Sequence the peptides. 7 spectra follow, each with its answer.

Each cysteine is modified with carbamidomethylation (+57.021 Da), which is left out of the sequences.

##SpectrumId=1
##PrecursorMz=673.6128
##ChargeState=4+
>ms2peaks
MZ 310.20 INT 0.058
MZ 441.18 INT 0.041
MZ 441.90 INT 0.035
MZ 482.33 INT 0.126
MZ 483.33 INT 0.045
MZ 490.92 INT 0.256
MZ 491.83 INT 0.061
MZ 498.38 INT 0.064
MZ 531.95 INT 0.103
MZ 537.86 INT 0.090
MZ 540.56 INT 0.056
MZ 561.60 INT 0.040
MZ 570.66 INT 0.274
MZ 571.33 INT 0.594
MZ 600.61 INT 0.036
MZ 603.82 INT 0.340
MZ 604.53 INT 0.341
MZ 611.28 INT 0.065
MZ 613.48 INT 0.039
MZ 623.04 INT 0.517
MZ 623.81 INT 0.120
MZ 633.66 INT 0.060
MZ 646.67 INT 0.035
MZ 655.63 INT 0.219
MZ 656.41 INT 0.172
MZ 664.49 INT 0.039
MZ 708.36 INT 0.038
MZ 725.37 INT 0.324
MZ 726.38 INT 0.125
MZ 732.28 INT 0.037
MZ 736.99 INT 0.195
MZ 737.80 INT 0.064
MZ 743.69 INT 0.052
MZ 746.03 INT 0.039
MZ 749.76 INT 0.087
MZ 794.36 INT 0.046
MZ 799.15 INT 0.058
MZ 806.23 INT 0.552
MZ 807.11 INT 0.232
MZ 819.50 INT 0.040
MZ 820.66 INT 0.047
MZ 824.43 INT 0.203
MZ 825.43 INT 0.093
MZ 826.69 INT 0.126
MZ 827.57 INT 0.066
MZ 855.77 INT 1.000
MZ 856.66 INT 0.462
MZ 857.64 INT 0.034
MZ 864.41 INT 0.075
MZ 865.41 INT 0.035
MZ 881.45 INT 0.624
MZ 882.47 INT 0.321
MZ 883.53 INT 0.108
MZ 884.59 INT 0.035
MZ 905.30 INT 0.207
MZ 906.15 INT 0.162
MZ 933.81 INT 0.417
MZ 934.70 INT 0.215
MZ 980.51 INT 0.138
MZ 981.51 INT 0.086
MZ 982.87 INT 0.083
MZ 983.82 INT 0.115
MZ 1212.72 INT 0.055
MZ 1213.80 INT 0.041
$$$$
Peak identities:
mz,ion
310.20,y2
482.33,y4
611.28,y5
725.37,y6
824.43,y7
881.45,y8
980.51,y9
490.92,y9^2
664.49,y12^2
498.38,b5
633.66,b12^2
806.23,b15^2
537.86,b15^3
855.77,b16^2
905.30,b17^2
603.82,b17^3
933.81,b18^2
623.04,b18^3
736.99,b21^3
708.36,y6-NH3
826.69,y23^3 or y15^2
483.33,y4 isotope
726.38,y6 isotope
825.43,y7 isotope
882.47,y8 isotope
981.51,y9 isotope
ID: VLITAPAKDKDIPTFVVGVNEGDYK selected as M+2 (confidence 98%)
Modified residues: none
Monoisotopic mass: 2688.4374 Da
Protein's organism: Chlamydomonas reinhardtii
Precursor neutral mass: 2690.422 Da (M+2 peak)
Residues the ladder does not order: V1-A5, P6-I12, T14-F15, G22-D23, Y24-K25

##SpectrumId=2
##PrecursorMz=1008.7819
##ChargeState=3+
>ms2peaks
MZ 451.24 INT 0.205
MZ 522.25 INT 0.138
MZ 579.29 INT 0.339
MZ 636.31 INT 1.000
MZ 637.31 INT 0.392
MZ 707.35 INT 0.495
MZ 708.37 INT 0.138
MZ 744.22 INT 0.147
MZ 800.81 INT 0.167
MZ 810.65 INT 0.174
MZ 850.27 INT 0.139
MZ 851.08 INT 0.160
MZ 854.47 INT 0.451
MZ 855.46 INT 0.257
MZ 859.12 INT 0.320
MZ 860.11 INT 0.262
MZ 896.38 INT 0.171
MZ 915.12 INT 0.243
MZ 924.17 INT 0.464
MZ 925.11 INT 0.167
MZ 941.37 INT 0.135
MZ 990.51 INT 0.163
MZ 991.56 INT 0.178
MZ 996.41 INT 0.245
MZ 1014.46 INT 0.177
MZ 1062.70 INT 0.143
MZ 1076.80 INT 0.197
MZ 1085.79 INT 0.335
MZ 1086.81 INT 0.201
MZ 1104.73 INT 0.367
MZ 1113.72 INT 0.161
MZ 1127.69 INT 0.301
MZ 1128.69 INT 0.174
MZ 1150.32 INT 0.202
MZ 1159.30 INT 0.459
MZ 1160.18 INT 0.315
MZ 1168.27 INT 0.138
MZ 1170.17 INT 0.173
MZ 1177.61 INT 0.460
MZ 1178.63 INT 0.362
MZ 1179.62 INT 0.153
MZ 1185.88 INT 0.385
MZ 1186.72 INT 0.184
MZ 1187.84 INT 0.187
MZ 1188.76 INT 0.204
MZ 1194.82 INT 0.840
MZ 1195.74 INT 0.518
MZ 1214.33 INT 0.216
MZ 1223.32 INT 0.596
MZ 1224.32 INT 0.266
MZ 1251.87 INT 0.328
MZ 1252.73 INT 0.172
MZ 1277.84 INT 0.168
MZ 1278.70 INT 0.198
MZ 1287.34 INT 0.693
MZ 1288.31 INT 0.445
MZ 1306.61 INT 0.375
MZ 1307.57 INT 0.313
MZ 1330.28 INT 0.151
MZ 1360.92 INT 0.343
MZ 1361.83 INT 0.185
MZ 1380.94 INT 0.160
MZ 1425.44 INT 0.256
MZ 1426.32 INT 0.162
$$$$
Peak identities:
mz,ion
451.24,y3
522.25,y4
579.29,y5
636.31,y6
707.35,y7
854.47,y8
1014.46,y9
1177.61,y10
1306.61,y11
896.38,b9
744.22,b14^2
924.17,b17^2
1085.79,b19^2
1159.30,b20^2
1194.82,b21^2
1223.32,b22^2
1251.87,b23^2
1287.34,b24^2
1360.92,b25^2
1425.44,b26^2
915.12,b17-H2O^2
996.41,y9-H2O or b18-H2O^2
637.31,y6 isotope
708.37,y7 isotope
855.46,y8 isotope
1178.63,y10 isotope
1307.57,y11 isotope
ID: AFLGTDGHPVTFEDMVEYCFAGGAFER selected as M+1 (confidence 99%)
Modified residues: only the fixed ones
Monoisotopic mass: 3022.3266 Da
Protein's organism: Chlamydomonas reinhardtii
Precursor neutral mass: 3023.324 Da (M+1 peak)
Residues the ladder does not order: A1-P9, V10-D14, M15-V16

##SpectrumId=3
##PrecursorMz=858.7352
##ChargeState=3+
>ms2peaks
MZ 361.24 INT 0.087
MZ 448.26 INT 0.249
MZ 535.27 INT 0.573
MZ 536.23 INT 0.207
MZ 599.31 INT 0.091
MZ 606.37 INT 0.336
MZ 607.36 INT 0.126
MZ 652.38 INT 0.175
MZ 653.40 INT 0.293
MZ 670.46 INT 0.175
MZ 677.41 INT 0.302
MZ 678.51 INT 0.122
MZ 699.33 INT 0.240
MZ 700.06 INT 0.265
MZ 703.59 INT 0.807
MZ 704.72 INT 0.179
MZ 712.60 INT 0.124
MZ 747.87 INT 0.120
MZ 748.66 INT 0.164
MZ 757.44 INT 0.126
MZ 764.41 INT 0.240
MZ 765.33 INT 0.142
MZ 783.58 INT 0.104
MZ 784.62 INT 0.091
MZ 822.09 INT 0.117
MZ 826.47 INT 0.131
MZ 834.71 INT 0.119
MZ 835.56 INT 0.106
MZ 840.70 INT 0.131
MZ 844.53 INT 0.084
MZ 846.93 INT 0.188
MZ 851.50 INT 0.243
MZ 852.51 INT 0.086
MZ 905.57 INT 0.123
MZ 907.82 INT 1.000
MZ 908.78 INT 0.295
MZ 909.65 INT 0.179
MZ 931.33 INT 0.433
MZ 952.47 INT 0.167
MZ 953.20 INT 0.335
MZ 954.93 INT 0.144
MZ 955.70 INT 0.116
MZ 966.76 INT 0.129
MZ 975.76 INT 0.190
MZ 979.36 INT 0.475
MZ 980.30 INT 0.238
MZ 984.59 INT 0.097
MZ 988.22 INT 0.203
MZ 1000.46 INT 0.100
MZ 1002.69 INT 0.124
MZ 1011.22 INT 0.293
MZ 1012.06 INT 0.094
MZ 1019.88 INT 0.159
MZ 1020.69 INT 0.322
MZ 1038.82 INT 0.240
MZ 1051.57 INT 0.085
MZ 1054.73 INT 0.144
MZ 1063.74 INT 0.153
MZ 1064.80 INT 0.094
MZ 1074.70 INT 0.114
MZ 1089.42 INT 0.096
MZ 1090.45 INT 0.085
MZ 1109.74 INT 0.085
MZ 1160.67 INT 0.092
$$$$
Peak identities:
mz,ion
361.24,y2
448.26,y3
535.27,y4
606.37,y5
677.41,y6
764.41,y7
851.50,y8
1051.57,y10
822.09,y17^2
952.47,y20^2
988.22,y21^2
1109.74,y24^2
599.31,b8
670.46,b9
757.44,b10
844.53,b11
1160.67,b15
905.57,b22^2
984.59,b24^2
1063.74,b26^2
652.38,b9-H2O
826.47,b11-H2O
1000.46,b13-H2O
536.23,y4 isotope
607.36,y5 isotope
678.51,y6 isotope
765.33,y7 isotope
852.51,y8 isotope
ID: AAAAAAATASSSSAATSSSSLSSAASSWR selected as M+1 (confidence 99%)
Modified residues: none
Monoisotopic mass: 2572.2001 Da
Protein's organism: Chlamydomonas reinhardtii
Precursor neutral mass: 2573.184 Da (M+1 peak)
Residues the ladder does not order: A6-T8, S13-A15, T16-S19, S20-L21, W28-R29

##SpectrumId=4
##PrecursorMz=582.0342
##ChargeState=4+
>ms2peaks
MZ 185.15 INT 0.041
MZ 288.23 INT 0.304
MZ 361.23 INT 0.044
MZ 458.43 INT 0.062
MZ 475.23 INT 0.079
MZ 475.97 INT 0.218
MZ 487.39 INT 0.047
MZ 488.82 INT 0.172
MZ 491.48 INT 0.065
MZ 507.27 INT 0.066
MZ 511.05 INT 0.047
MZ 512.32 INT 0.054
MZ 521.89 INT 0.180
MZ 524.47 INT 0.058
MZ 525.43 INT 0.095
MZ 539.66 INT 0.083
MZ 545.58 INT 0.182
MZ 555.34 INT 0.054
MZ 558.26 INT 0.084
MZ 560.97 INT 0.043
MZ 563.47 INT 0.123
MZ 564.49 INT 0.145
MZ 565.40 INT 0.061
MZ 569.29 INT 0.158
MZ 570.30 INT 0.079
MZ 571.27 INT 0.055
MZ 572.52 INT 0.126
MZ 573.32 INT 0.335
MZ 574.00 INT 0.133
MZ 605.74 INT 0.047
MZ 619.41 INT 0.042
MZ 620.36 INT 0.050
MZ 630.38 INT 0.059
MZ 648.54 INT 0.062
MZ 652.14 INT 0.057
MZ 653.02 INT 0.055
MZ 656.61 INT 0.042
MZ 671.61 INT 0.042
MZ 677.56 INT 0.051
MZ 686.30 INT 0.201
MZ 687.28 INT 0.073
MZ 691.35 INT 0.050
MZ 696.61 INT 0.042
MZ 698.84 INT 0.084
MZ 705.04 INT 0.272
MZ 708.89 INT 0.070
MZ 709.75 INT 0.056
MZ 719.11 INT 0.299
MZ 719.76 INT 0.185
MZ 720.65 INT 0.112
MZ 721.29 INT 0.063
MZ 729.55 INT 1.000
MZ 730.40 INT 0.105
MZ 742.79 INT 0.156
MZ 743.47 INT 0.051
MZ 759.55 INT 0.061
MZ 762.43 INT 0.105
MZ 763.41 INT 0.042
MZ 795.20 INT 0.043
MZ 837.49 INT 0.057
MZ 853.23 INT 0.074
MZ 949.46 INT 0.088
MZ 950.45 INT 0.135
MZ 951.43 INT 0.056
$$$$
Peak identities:
mz,ion
507.27,y4
620.36,y5
691.35,y6
762.43,y7
759.55,y13^2
705.04,y18^3
488.82,b12^3
521.89,b13^3
545.58,b14^3
569.29,b15^3
185.15,a2
763.41,y7 isotope
ID: VLKEEHAVYPHCVAALCDGR selected as M+1 (confidence 99%)
Modified residues: only the fixed ones
Monoisotopic mass: 2323.1202 Da
Protein's organism: Chlamydomonas reinhardtii
Precursor neutral mass: 2324.108 Da (M+1 peak)
Residues the ladder does not order: V1-L2, K3-A7, V8-C12, C17-R20

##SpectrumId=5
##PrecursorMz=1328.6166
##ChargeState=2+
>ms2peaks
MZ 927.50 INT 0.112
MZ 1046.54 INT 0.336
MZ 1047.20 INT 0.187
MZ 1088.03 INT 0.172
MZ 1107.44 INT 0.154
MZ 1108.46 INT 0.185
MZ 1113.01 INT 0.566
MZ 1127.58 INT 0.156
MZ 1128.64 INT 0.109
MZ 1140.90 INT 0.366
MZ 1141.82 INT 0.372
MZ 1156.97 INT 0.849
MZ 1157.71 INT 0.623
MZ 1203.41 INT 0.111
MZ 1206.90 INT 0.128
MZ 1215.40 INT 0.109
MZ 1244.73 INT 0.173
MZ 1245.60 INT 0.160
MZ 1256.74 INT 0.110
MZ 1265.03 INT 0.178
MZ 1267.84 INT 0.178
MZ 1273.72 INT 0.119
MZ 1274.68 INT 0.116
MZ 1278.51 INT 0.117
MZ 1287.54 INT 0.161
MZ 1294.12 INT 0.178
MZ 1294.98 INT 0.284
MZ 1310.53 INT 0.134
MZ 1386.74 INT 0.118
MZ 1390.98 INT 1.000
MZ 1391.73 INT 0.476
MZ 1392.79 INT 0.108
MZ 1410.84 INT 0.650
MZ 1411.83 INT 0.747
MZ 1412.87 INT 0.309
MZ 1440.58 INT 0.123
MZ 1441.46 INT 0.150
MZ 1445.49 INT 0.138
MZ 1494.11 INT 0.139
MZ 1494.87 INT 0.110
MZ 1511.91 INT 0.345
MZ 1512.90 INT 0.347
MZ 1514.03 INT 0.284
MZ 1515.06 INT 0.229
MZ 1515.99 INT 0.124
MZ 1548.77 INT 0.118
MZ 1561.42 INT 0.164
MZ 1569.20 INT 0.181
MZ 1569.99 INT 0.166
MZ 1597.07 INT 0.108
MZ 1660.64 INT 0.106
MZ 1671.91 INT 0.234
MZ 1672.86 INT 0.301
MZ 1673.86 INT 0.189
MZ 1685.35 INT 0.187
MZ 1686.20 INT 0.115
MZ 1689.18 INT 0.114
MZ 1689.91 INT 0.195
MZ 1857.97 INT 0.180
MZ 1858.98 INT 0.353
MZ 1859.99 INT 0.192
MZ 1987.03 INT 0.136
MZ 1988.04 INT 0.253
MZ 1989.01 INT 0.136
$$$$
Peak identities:
mz,ion
927.50,y9
1127.58,y11
1256.74,y12
1410.84,y14
1511.91,y15
1671.91,y16
1857.97,y17
1987.03,y18
1156.97,y21^2
1244.73,b11
1128.64,y11 isotope
1245.60,b11 isotope
1512.90,y15 isotope
1672.86,y16 isotope
ID: GADVPEVEWCTPGEEAALEALTGPR selected as M+2 (confidence 90%)
Modified residues: only the fixed ones
Monoisotopic mass: 2653.2330 Da
Protein's organism: Chlamydomonas reinhardtii
Precursor neutral mass: 2655.219 Da (M+2 peak)
Residues the ladder does not order: G1-V4, P5-V7, P12-G13, E15-A16, A17-R25

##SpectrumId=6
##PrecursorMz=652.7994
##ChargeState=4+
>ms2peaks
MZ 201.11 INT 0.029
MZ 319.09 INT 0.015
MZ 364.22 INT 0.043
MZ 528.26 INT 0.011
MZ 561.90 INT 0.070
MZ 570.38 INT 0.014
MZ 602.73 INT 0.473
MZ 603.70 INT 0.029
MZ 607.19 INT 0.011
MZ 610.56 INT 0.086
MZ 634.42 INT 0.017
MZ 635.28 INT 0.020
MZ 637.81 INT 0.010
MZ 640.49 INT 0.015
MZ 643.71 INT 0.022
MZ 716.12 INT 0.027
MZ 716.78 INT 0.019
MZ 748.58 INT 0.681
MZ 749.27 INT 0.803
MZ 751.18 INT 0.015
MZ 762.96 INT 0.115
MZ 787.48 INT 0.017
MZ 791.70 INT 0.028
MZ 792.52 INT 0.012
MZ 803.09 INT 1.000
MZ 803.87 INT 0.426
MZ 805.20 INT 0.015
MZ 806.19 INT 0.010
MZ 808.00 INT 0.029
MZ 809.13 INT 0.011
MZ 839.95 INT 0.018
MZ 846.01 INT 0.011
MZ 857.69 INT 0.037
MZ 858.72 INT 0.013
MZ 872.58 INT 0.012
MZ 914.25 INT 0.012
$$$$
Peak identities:
mz,ion
561.90,y9^2
808.00,y13^2
857.69,y14^2
716.12,y18^3
748.58,y19^3
803.09,y20^3
201.11,b2
364.22,b3
ID: AEYPGMMIVDYTLAHCVEDHVR selected as M+2 (confidence 90%)
Modified residues: only the fixed ones
Monoisotopic mass: 2605.1764 Da
Protein's organism: Chlamydomonas reinhardtii
Precursor neutral mass: 2607.168 Da (M+2 peak)
Residues the ladder does not order: A1-E2, G5-I8, D10-L13, A14-R22

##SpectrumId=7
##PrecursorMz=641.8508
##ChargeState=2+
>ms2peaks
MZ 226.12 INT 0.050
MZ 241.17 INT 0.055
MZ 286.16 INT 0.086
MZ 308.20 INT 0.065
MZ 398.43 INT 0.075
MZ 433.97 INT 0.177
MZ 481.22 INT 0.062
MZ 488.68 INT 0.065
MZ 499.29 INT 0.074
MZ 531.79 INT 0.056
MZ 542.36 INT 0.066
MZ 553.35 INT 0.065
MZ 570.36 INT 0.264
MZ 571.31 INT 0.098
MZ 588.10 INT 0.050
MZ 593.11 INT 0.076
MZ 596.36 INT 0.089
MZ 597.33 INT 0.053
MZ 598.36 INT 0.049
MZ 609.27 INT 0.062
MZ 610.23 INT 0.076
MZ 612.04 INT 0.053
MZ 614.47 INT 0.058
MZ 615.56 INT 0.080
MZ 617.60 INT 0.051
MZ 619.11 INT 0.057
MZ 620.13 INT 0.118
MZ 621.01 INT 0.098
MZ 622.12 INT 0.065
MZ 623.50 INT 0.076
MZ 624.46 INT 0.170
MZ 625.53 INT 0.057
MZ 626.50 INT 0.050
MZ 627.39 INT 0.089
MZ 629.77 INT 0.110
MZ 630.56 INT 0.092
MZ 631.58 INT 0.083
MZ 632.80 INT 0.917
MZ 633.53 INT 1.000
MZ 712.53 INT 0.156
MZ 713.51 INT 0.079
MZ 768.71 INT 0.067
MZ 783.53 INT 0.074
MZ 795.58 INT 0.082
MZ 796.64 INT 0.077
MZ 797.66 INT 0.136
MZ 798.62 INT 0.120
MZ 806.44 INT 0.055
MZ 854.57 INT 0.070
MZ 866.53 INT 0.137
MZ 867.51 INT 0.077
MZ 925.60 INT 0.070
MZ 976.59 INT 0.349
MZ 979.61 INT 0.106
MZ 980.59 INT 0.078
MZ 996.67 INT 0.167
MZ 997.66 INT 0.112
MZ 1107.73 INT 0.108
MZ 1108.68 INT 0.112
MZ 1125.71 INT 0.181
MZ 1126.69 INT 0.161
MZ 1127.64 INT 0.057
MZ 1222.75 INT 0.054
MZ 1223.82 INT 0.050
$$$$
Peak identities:
mz,ion
615.56,y6
712.53,y7
783.53,y8
854.57,y9
925.60,y10
996.67,y11
1125.71,y12
286.16,b2
499.29,b5
570.36,b6
795.58,b8
866.53,b9
433.97,b9^2
979.61,b10
1107.73,b12
1108.68,y12-NH3
553.35,b6-NH3
542.36,a6
632.80,precursor-H2O^2
571.31,b6 isotope
713.51,y7 isotope
867.51,b9 isotope
980.59,b10 isotope
997.66,y11 isotope
1126.69,y12 isotope
ID: REAAAAPQAIAGR selected as M+1 (confidence 99%)
Modified residues: none
Monoisotopic mass: 1280.6949 Da
Protein's organism: Chlamydomonas reinhardtii
Precursor neutral mass: 1281.687 Da (M+1 peak)
Residues the ladder does not order: A11-G12

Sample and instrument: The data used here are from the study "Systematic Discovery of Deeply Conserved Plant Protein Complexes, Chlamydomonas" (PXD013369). This one is from Chlamydomonas reinhardtii. The sample: run type: fraction series; strain: UTEX 2337 (cell wall-less); material: whole cells; extract: nuclear extract (CelLytic PN kit); method: size exclusion fractionation (BioSep-SEC-s4000), Orbitrap Fusion; fraction: 34. Digestion of the proteins employed trypsin. Fragment tolerance: 0.5 m/z.